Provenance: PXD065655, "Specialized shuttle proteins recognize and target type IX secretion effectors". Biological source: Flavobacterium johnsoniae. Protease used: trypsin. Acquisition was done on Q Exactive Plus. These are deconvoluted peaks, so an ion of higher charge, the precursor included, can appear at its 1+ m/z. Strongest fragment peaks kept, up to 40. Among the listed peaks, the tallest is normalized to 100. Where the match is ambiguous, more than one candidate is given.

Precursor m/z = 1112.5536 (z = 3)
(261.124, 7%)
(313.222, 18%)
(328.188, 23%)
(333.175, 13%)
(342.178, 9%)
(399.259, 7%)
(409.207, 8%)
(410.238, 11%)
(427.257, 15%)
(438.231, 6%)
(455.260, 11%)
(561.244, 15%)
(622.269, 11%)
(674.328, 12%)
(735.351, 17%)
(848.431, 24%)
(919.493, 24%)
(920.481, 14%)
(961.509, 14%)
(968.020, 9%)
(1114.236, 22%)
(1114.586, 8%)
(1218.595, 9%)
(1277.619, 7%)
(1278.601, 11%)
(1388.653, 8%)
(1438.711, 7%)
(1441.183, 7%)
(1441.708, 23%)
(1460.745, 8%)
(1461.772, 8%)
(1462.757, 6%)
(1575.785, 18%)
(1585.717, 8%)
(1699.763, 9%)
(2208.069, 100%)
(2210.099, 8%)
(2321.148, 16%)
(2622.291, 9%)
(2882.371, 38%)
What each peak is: 333.175 = y3, 622.269 = y6, 735.351 = y7, 848.431 = y8, 961.509 = y9, 1460.745 = y14, 1575.785 = y15, 2208.069 = y20, 2321.148 = y21, 1441.183 = y25++, 455.260 = b5, 438.231 = b5-NH3, 261.124 = int. PY, 342.178 = int. GGLN, 561.244 = int. NPYW, 674.328 = int. PYWNI
Sequence: LGGLNPYWNIPDEYKN[Deamidated]ANTNVIILSSN[Deamidated]GEK (more likely than not, 65%); or LGGLNPYWNIPDEYKNAN[Deamidated]TNVIILSSN[Deamidated]GEK (less likely, 15%); or LGGLNPYWNIPDEYKNANTN[Deamidated]VIILSSN[Deamidated]GEK (less likely, 10%)
Protein: Protein involved in gliding motility SprC (SAMN05444388_108160, A0A1M5RIS8)
Residues: 410-439